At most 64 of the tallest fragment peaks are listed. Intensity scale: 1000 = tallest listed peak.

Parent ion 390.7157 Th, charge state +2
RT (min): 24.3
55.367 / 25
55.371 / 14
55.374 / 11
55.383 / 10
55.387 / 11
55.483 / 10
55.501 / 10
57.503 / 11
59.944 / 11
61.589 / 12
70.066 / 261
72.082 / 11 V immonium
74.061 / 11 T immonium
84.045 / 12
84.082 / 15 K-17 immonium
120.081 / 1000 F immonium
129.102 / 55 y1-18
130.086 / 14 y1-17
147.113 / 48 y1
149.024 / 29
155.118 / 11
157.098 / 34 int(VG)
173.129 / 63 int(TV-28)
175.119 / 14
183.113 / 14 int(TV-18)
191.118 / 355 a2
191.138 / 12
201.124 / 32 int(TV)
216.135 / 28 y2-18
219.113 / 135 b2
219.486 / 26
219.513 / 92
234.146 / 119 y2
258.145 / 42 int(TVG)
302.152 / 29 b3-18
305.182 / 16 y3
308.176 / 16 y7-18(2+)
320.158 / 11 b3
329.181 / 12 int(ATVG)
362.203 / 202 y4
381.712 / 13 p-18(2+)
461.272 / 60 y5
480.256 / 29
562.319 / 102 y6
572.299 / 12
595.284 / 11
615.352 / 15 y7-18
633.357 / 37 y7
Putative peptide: FATVGASK
Estimated probability: 99%
Modifications: none
Precursor mass error: -1.2 ppm
Matched intensity: 80%
Bonds covered: 7 of 7
Observed mass: 779.417 Da
Termini: one end was not made by the enzyme
Order not shown by the fragments: none

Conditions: organism=Drosophila melanogaster. Recorded for this sample: material: flight muscle. Enzyme: trypsin. MS/MS on Q Exactive HF, fragmentation by HCD.